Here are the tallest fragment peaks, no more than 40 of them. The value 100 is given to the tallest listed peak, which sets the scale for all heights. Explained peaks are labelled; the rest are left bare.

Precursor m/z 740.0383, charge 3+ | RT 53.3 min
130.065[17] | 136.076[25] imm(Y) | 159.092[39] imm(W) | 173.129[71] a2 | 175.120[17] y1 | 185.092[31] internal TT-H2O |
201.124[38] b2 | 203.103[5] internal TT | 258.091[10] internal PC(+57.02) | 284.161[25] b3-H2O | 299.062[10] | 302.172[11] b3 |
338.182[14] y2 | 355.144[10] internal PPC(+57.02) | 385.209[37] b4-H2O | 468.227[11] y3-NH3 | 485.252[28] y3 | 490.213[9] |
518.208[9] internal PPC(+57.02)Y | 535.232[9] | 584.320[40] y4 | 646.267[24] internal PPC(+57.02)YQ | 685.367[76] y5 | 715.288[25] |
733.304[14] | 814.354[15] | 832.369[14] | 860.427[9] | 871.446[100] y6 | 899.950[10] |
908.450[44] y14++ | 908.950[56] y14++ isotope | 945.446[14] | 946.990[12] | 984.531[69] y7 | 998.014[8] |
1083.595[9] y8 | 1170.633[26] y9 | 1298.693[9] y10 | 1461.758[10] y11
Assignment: SLTTPPC(+57.02)YQSVLWTVFYR
P(correct): 0.99
PTMs: carbamidomethylation on C7
Chemical formula: C104H152N24O28S
Calculated monoisotopic mass: 2217.0929 Da
Share of listed intensity explained: 84%
Backbone bonds with an ion: 14 of 17
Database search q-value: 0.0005
Protein's organism: Homo sapiens

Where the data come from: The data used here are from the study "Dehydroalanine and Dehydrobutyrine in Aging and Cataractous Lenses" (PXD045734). Species sampled: Homo sapiens. The sample: material: lens fiber cells; extract: urea-insoluble fraction. Proteins were proteolysed with trypsin. Instrument and fragmentation method: Q Exactive, HCD.